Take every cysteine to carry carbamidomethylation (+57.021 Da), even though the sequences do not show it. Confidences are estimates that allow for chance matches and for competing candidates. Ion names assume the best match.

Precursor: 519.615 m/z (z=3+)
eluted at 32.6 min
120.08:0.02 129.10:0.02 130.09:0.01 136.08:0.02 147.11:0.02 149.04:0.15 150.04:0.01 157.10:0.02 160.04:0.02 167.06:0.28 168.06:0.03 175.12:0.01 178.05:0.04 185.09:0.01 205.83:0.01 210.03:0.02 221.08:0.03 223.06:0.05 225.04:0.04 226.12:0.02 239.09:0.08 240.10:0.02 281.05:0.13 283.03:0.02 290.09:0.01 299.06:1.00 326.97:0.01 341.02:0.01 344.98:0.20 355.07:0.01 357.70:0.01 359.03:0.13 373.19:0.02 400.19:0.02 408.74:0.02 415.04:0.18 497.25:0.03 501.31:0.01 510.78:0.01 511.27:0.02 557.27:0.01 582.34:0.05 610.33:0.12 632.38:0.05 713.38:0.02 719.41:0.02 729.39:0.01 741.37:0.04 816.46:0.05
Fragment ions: y1+ +K (147.11); y5+ (632.38); y6+ +S (719.41); y7+ +P (816.46); y7++ (408.74); b3+ +NRE (400.19); b4+ +P (497.25); b5+ +L (610.33); b6+ +M (741.37); y1-H2O+ (129.10); y1-NH3+ (130.09); y12-NH3++ (713.38); a5+ (582.34); imm F (120.08)
Top hit: NREPLMPSPQFIK (0.90)
Modified residues: none; Calculated mass: 1555.8181 Da; Matched intensity: 15%; Cleavages seen: 7 of 12; Protein match: Mitochondrial import receptor subunit TOM70 (TOMM70, O94826); Residues: 246-258; Measured neutral mass: 1555.823 Da

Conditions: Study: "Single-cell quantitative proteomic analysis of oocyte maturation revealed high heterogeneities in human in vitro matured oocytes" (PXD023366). organism=Homo sapiens. Recorded for this sample: material: oocyte (single cell); time: germinal vesicle stage; treatment: none (immature). Digestion: trypsin. The instrument was Q Exactive HF, and the fragmentation method was HCD.